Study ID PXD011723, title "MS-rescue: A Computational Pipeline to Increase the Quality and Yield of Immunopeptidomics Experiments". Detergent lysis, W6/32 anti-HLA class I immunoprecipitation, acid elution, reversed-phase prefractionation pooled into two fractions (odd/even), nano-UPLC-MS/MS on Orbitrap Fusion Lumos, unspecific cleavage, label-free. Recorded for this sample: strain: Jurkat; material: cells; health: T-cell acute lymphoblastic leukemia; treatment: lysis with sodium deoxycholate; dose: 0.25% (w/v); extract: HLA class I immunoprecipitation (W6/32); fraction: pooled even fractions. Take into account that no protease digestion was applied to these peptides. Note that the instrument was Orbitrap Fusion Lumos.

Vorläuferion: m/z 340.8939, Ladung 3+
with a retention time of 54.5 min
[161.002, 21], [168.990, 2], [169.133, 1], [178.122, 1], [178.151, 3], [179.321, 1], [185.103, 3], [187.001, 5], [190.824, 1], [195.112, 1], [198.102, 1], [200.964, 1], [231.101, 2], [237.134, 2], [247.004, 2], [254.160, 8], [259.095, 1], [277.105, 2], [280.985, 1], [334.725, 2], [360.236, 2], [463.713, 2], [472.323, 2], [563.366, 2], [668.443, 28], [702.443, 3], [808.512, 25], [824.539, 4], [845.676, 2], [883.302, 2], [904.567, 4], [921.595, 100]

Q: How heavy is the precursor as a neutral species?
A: The expression (m/z − 1.00728) × 3 evaluates to 1019.660 Da.

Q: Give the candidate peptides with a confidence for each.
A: VPRPVLRAL
Estimated confidence: 0.99
Not ruled out: none found

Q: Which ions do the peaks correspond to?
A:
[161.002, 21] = ?, [168.990, 2] = ?, [169.133, 1] = a2, [178.122, 1] = ?, [178.151, 3] = ?, [179.321, 1] = ?, [185.103, 3] = ?, [187.001, 5] = ?, [190.824, 1] = ?, [195.112, 1] = ?, [198.102, 1] = ?, [200.964, 1] = ?, [231.101, 2] = ?, [237.134, 2] = ?, [247.004, 2] = ?, [254.160, 8] = int(PR), [259.095, 1] = ?, [277.105, 2] = ?, [280.985, 1] = ?, [334.725, 2] = y6^2+, [360.236, 2] = ?, [463.713, 2] = ?, [472.323, 2] = y4, [563.366, 2] = int(PRPVL), [668.443, 28] = y6, [702.443, 3] = ?, [808.512, 25] = ?, [824.539, 4] = y7, [845.676, 2] = ?, [883.302, 2] = ?, [904.567, 4] = y8-NH3, [921.595, 100] = y8

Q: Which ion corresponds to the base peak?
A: The peak at m/z 921.595 comes from y8, that is, the last 8 residues (PRPVLRAL), charge 1+.

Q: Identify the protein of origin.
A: ATP-dependent RNA helicase DDX24 (DDX24, Q9GZR7), residues 199 to 207.

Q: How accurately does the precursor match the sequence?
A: Referenced to the computed m/z of 340.8941, the error is -0.5 ppm.

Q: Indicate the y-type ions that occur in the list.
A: y4, y6, y7 and y8.